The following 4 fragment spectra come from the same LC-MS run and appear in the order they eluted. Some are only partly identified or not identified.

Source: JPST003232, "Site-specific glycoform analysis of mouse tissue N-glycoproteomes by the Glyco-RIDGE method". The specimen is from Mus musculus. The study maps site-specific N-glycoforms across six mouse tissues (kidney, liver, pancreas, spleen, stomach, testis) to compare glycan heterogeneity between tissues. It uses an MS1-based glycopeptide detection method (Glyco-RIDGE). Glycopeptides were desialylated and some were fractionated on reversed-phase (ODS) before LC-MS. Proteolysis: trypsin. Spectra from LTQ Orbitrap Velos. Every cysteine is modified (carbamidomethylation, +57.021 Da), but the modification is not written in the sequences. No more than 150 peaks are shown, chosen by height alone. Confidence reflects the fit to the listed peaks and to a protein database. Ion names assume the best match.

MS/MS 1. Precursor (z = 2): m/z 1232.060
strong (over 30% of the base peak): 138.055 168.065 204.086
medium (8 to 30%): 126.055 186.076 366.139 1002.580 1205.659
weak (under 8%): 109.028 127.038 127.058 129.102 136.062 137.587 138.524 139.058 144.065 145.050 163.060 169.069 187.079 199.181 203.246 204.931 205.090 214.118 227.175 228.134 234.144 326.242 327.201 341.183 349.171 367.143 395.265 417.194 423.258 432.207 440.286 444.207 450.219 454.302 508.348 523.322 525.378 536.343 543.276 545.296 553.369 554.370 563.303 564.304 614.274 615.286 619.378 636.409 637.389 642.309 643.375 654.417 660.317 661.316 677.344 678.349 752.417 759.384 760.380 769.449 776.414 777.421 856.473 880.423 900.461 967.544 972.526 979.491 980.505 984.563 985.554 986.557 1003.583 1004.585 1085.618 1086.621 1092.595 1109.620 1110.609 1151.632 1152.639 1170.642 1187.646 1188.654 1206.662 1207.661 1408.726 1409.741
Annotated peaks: y2 at 234.144 | b3 at 327.201 | b7 at 769.449 | y1-H2O at 129.102 | oxonium HexNAc fragment at 138.055 | oxonium HexNAc fragment at 144.065 | oxonium HexNAc-2H2O at 168.065 | oxonium HexNAc-H2O at 186.076 | oxonium HexNAc at 204.086 | oxonium HexHexNAc at 366.139 | Y0 at 1002.580 | Y1 at 1205.659 | Y2 at 1408.726 | int NL at 228.134 | oxonium HexNAc fragment iso1 at 139.058 | oxonium HexNAc-2H2O iso1 at 169.069 | oxonium HexNAc-H2O iso1 at 187.079 | oxonium HexNAc iso1 at 205.090 | oxonium HexHexNAc iso1 at 367.143 | Y0 iso1 at 1003.583 | Y0 iso2 at 1004.585 | Y1 iso1 at 1206.662 | Y1 iso2 at 1207.661 | Y2 iso1 at 1409.741
Proposed peptides: {"VN[Glycan:HexNAc4Hex4]LSKINSK": "90%"}
Modified residues: an N-glycan of composition HexNAc4Hex4 on N2
Elemental formula: C99H171N17O54
Order not shown by the fragments: V1-L3, S4-N7, S8-K9

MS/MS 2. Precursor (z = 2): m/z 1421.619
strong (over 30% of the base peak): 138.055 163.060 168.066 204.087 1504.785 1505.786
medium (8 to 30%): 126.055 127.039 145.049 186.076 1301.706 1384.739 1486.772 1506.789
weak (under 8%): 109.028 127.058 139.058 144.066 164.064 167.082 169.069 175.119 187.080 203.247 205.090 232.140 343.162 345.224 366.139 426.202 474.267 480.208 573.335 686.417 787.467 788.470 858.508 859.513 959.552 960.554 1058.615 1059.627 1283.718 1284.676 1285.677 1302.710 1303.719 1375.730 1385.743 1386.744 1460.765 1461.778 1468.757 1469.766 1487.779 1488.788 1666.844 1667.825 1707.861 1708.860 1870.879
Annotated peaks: y1 at 175.119 | y2 at 232.140 | y3 at 345.224 | y4 at 474.267 | y5 at 573.335 | y6 at 686.417 | y7 at 787.467 | y8 at 858.508 | y9 at 959.552 | y10 at 1058.615 | b3 at 343.162 | b4-H2O at 426.202 | oxonium HexNAc fragment at 138.055 | oxonium HexNAc fragment at 144.066 | oxonium HexNAc-2H2O at 168.066 | oxonium HexNAc-H2O at 186.076 | oxonium HexNAc at 204.087 | oxonium HexHexNAc at 366.139 | Y0 at 1301.706 | Y1 at 1504.785 | Y2 at 1707.861 | oxonium HexNAc fragment iso1 at 139.058 | oxonium HexNAc-2H2O iso1 at 169.069 | oxonium HexNAc-H2O iso1 at 187.080 | oxonium HexNAc iso1 at 205.090 | y7 iso1 at 788.470 | y8 iso1 at 859.513 | y9 iso1 at 960.554 | y10 iso1 at 1059.627 | Y0 iso1 at 1302.710 | Y0 iso2 at 1303.719 | Y1 iso1 at 1505.786 | Y1 iso2 at 1506.789 | Y2 iso1 at 1708.860
Proposed peptides: {"EN[Glycan:HexNAc2Hex7]VTATLVELGR": "90%"}
Modified residues: an N-glycan of composition HexNAc2Hex7 on N2
Elemental formula: C113H192N18O65
Order not shown by the fragments: E1-N2

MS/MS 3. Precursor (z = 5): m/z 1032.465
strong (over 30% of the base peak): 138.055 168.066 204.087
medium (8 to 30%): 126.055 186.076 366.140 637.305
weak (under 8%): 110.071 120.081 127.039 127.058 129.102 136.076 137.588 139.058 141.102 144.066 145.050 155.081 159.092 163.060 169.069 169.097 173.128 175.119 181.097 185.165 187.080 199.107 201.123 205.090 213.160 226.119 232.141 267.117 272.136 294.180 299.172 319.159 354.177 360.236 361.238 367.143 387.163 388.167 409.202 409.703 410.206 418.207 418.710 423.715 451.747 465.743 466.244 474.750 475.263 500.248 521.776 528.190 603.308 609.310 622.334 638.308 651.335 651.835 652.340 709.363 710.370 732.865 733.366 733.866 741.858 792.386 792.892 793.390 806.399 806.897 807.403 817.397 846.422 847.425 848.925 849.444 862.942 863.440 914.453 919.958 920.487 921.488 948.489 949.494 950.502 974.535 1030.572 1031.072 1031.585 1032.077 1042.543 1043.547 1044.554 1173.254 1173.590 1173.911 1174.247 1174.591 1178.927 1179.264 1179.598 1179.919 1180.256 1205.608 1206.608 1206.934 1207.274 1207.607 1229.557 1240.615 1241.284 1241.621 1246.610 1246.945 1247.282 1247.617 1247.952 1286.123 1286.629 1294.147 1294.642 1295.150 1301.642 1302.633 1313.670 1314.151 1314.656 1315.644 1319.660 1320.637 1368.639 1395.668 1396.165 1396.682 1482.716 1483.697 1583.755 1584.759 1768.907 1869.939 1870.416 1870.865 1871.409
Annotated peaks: no assignments
Proposed peptides: no reliable match

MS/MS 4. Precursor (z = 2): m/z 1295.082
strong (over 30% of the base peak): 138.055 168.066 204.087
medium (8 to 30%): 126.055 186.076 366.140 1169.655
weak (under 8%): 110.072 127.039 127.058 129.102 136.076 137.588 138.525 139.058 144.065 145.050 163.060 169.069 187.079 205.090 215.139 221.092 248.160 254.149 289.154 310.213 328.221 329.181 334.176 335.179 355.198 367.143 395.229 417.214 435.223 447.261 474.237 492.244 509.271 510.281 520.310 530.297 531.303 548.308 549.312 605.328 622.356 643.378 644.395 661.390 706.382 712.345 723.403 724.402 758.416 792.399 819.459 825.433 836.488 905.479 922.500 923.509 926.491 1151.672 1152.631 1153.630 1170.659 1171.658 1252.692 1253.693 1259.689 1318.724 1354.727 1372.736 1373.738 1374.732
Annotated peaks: y2 at 248.160 | y3 at 395.229 | y4 at 509.271 | y5 at 622.356 | y6 at 723.403 | b2 at 221.092 | b3 at 334.176 | b4 at 447.261 | b5 at 548.308 | b8 at 922.500 | y1-H2O at 129.102 | y4-NH3 at 492.244 | y5-NH3 at 605.328 | y6-NH3 at 706.382 | b5-H2O at 530.297 | b6-H2O at 643.378 | a5 at 520.310 | oxonium HexNAc fragment at 138.055 | oxonium HexNAc fragment at 144.065 | oxonium HexNAc-2H2O at 168.066 | oxonium HexNAc-H2O at 186.076 | oxonium HexNAc at 204.087 | oxonium HexHexNAc at 366.140 | Y0 at 1169.655 | Y1 at 1372.736 | int LT at 215.139 | int LLT-H2O at 310.213 | int LLT at 328.221 | int TLN at 329.181 | imm. Y at 136.076 | oxonium HexNAc fragment iso1 at 139.058 | oxonium HexNAc-2H2O iso1 at 169.069 | oxonium HexNAc-H2O iso1 at 187.079 | oxonium HexNAc iso1 at 205.090 | b3 iso1 at 335.179 | oxonium HexHexNAc iso1 at 367.143 | b5-H2O iso1 at 531.303 | b5 iso1 at 549.312 | y6 iso1 at 724.402 | b8 iso1 at 923.509 | Y0 iso1 at 1170.659 | Y0 iso2 at 1171.658 | Y1 iso1 at 1373.738 | Y1 iso2 at 1374.732
Proposed peptides: {"GYLLTLN[Glycan:HexNAc3Hex5]FTK": "90%"}
Modified residues: an N-glycan of composition HexNAc3Hex5 on N7
Elemental formula: C110H177N15O55
Order not shown by the fragments: G1-Y2, T9-K10